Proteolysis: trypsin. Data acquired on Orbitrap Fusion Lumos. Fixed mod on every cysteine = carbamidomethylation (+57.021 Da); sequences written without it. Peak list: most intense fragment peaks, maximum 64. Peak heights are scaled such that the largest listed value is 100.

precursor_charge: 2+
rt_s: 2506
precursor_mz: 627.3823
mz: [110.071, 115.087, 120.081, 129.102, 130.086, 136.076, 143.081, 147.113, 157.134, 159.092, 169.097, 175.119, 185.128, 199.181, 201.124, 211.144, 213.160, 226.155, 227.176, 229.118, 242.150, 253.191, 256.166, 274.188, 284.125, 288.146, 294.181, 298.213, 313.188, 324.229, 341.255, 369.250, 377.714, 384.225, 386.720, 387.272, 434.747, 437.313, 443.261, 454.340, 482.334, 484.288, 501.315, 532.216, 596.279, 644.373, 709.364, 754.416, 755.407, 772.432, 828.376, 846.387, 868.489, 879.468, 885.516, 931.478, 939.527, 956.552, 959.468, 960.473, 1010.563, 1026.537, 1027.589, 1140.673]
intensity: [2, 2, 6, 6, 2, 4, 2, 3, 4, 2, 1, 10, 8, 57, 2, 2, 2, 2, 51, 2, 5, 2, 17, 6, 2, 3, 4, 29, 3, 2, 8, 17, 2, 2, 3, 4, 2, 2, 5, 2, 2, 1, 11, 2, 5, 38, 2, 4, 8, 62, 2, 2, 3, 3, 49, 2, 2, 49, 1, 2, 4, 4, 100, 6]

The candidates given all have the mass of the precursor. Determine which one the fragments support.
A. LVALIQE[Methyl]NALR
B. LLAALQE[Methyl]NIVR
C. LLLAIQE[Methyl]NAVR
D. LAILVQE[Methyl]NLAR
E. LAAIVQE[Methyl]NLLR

Answer: B

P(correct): 0.90
What each peak is:
175.119  y1
274.188  y2
387.272  y3
501.315  y4
644.373  y5
772.432  y6
386.720  y6(2+)
885.516  y7
443.261  y7(2+)
956.552  y8
1027.589  y9
1140.673  y10
227.176  b2
298.213  b3
369.250  b4
482.334  b5
484.288  y4-NH3
754.416  y6-H2O
755.407  y6-NH3
377.714  y6-H2O(2+)
868.489  y7-NH3
434.747  y7-NH3(2+)
939.527  y8-NH3
1010.563  y9-NH3
199.181  a2
341.255  a4
454.340  a5
115.087  int. AA-CO
143.081  int. AA
157.134  int. LA-CO
185.128  int. LA
213.160  int. IV
242.150  int. LQ
256.166  int. LAA
313.188  int. ALQ
384.225  int. AALQ